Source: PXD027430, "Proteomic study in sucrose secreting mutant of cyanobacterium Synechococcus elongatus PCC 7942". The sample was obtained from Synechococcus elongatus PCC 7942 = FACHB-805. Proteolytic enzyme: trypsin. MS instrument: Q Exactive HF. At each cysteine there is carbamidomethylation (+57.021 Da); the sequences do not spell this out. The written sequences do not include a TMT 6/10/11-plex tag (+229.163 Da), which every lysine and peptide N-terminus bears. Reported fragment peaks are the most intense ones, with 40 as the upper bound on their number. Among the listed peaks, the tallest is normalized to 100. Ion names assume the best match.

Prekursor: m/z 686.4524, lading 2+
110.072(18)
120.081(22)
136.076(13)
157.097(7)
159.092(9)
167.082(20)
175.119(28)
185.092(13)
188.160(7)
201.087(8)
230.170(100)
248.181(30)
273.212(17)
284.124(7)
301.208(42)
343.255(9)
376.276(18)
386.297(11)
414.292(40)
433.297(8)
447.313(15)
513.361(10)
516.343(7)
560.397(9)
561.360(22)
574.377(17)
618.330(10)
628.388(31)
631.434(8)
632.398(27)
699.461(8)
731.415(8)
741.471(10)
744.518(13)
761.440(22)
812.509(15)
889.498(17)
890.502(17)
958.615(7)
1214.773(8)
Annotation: y(2) at 447.31, y(3) at 560.40, y(4) at 631.43, y(5) at 744.52, y(7) at 958.62, b(1) at 301.21, b(2) at 414.29, b(3) at 513.36, b(4) at 628.39, b(5) at 741.47, b(6) at 812.51, a(1) at 273.21, a(2) at 386.30, tag ion at 230.17
Interpretation: AIVDLALKA, probability 0.99
Chemical formula: C58[13C]8H116N12[15N]2O16
Calculated monoisotopic mass: 1370.8903 Da
Error: -0.0 ppm
Matched intensity: 46%
From protein: Large ribosomal subunit protein bL20 (rplT, Q31NR2)
Residues: 108-116
Precursor neutral mass: 1370.890 Da